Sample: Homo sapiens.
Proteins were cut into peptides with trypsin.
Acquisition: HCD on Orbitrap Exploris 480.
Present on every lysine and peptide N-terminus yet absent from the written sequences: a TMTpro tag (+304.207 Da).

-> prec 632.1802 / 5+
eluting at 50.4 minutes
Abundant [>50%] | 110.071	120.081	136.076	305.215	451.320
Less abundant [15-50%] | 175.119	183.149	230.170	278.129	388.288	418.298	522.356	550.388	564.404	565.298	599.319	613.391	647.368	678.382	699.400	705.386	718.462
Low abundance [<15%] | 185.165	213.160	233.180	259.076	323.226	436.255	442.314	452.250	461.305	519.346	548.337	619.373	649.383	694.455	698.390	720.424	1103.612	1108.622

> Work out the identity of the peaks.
{"y1 +K": 451.320, "y2 +V": 550.388, "y5²⁺ +KQD": 613.391, "y7²⁺ +PI": 718.462, "b1 +M": 436.255, "b2 +E": 565.298, "b3 +I": 678.382, "b7²⁺": 699.400, "int(TKD)": 649.383, "int(ATKD)": 720.424, "tag ion": 305.215}

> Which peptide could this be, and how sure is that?
#1 MEIATKDPLNPIKQDVK, 99%

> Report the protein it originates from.
Inorganic pyrophosphatase (PPA1, Q15181), residues 58 to 74.

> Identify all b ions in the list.
b1, b2, b3 and b7.